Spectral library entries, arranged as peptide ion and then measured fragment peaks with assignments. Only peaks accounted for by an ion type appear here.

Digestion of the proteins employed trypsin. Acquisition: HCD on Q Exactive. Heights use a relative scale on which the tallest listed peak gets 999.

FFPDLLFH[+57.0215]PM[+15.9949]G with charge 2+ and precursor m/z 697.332
120.081: 999 [immonium F] | 185.091: 113 [PD-CO internal] | 213.086: 401 [PD internal] | 267.148: 771 [a_2] | 295.143: 160 [b_2] | 320.126: 276 [y_3] | 326.169: 302 [PDL internal] | 342.154: 77 [FH[+57.0215] internal] |
439.253: 76 [PDLL internal] | 455.240: 56 [LFH[+57.0215] internal] | 496.194: 40 [y_4-H2O] | 514.205: 115 [y_4] | 518.265: 174 [y_9-CH4SO^2] | 550.263: 687 [y_9^2] | 586.321: 52 [PDLLF internal] | 597.277: 41 [y_5-CH4SO] |
623.795: 40 [y_10^2] | 661.271: 302 [y_5] | 774.350: 179 [y_6] | 780.400: 344 [PDLLFH[+57.0215] internal] | 823.440: 50 [y_7-CH4SO] | 938.464: 48 [y_8-CH4SO] | 1002.462: 247 [y_8] | 1035.520: 186 [y_9-CH4SO] |
1099.519: 467 [y_9]
Estimated probability: 85%